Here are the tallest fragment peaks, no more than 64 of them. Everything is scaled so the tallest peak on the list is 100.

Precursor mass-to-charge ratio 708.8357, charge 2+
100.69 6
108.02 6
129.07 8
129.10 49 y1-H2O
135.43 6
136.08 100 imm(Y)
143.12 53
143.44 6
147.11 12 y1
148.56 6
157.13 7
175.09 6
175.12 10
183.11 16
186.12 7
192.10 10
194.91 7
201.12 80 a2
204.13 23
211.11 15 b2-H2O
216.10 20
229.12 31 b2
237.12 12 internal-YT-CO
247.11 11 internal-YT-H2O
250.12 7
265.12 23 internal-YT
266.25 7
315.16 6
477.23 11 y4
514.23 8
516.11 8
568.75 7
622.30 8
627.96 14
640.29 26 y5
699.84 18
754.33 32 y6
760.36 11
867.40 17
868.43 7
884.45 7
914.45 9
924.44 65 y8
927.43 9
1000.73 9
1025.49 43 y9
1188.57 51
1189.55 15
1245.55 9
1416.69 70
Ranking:
1) EVYTGLNYGTD(cam)K (likely)

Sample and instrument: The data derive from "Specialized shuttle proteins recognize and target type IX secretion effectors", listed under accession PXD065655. The sample derives from Flavobacterium johnsoniae. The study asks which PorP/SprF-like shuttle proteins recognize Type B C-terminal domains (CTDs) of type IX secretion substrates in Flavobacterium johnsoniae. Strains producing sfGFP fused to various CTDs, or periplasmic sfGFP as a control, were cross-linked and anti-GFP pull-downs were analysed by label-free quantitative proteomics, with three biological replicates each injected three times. The protease here was trypsin. Mass spectrometer: Q Exactive Plus. These are deconvoluted peaks, so an ion of higher charge, the precursor included, can appear at its 1+ m/z.